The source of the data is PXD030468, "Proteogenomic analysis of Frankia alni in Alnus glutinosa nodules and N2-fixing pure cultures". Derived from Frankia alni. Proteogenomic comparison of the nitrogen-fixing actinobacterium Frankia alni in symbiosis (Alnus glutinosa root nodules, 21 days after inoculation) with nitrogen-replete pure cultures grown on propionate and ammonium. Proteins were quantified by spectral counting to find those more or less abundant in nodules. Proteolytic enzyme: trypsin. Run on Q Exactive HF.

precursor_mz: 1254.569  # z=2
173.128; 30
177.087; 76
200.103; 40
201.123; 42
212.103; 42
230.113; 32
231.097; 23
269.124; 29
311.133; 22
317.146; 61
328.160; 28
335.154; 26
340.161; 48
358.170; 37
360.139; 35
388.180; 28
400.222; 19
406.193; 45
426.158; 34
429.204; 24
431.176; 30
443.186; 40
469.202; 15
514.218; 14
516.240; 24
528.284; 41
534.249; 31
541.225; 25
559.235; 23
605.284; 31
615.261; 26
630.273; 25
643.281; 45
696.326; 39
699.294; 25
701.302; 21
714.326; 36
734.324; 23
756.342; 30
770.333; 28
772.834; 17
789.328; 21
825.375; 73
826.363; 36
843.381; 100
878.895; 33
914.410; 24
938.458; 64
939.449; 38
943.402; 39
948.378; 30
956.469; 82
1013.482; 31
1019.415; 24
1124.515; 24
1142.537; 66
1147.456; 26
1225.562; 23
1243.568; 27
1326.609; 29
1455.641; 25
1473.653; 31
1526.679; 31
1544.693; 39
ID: TVAQQDAELGETTEATEEAGAASASA - 99%
Elemental formula: C100H162N28O47 | Theoretical neutral mass: 2507.1147 Da | Explained intensity: 66% | Bond coverage: 16 of 25 | Protein: Large ribosomal subunit protein bL25 (rplY, Q0RCD5) | Taxon: Frankia alni | Measured neutral mass: 2507.123 Da | Residues whose order the peaks leave open: T1-V2, A3-Q4, D6-E8, T13-E14, T16-E17, G20-A21, S23-A24, S25-A26
Fragment assignments: 843.381: b8; 956.469: b9; 177.087: y2; 825.375: b8-H2O; 1142.537: b11; 938.458: b9-H2O; 317.146: y4-H2O; 406.193: y5; 201.123: b2; 528.284: b5; 200.103: int(AQ); 443.186: int(AQQD); 1544.693: b15; 696.326: b7-H2O; 939.449: b9-NH3; 826.363: b8-NH3; 360.139: int(TEE); 230.113: y3-H2O; 605.284: y8; 1013.482: b10; 1473.653: b14; 534.249: y7; 1526.679: b15-H2O; 431.176: int(EATE); 173.128: a2; 1326.609: b13-H2O; 328.160: int(AQQ); 388.180: y5-H2O; 1243.568: b12; 335.154: y4; 1455.641: b14-H2O; 516.240: y7-H2O; 1124.515: b11-H2O; 1225.562: b12-H2O; 231.097: int(ET); 734.324: y9; 400.222: b4